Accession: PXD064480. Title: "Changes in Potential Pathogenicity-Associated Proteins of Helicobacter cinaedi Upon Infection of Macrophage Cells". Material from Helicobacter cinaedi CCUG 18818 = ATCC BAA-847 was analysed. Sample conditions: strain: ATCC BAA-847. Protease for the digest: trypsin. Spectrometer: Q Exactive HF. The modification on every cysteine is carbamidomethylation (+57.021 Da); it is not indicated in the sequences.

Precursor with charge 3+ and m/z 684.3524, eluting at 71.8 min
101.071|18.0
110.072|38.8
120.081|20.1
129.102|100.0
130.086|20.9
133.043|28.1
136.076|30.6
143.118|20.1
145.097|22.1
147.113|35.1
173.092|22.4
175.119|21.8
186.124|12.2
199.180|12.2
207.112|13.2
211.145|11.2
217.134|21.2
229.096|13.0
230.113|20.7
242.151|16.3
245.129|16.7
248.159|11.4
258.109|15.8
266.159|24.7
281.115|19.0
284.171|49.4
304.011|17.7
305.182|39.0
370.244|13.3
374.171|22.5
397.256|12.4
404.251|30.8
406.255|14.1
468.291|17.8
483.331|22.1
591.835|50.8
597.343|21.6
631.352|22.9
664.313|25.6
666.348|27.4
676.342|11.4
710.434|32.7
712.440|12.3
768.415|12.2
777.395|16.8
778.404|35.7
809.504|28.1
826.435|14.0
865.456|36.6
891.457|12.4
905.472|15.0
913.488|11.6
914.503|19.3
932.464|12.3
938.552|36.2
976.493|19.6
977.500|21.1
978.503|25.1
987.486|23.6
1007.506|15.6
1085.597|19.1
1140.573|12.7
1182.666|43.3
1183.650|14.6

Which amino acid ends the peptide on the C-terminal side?
Lysine [K].

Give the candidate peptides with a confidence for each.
{"KLQLTQCDAQSFYAIHK": "99%"}

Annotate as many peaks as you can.
101.071 Imm-Q
110.072 Imm-H
120.081 Imm-F
129.102 y1-18
130.086 y1-17
133.043 Imm-C(cam)
136.076 Imm-Y
147.113 y1
266.159 y2-18
284.171 y2
370.244 b3
397.256 y3
468.291 y4
483.331 b4
631.352 y5
712.440 b6
865.456 y7
976.493 y8-17
977.500 y8-17 iso1
978.503 y8-17 iso2
987.486 b8

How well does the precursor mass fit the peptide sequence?
The theoretical m/z is 684.3508, which gives an error of +2.3 ppm.

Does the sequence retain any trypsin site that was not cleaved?
1, on the C-terminal side of K1.

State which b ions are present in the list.
b3, b4, b6 and b8.